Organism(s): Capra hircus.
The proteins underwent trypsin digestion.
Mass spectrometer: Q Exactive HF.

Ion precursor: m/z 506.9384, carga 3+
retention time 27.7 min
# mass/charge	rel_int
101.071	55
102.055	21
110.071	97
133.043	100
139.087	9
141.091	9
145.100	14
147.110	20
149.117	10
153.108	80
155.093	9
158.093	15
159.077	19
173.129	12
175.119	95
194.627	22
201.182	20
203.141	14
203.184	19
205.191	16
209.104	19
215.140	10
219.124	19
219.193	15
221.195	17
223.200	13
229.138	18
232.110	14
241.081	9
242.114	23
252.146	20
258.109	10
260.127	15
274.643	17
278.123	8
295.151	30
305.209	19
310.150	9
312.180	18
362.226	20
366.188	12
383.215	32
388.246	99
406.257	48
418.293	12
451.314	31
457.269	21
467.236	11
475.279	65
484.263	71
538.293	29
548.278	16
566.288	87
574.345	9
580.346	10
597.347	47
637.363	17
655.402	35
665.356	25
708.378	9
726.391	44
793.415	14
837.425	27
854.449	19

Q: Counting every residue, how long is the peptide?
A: 10 residues long.

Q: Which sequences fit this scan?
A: [iTRAQ8plex]-TC[Carbamidomethyl]VQEITAHR
Estimated probability: 0.99
Close rivals: none close

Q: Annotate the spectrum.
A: Q immonium = 101.071, E immonium = 102.055, H immonium = 110.071, C(cam) immonium = 133.043, y_1-NH3 = 158.093, y_1 = 175.119, internal AH = 209.104, internal IT = 215.140, internal QE = 258.109, y_2-NH3 = 295.151, internal TAH = 310.150, y_2 = 312.180, y_3-NH3 = 366.188, y_3 = 383.215, b_1 = 406.257, y_4-NH3 = 467.236, y_4 = 484.263, a_2 = 538.293, b_2-H2O = 548.278, b_2 = 566.288, y_5 = 597.347, a_3 = 637.363, b_3 = 665.356, y_6-H2O = 708.378, y_6 = 726.391, b_4 = 793.415, y_7-NH3 = 837.425, y_7 = 854.449

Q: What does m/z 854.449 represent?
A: Identity of m/z 854.449: y_7 - the last 7 residues (QEITAHR), charge 1+.

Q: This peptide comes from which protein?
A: Striatin-3 (STRN3, A0A452F8A1), residues 756 to 765 (not unique: other genes encoding it, 7).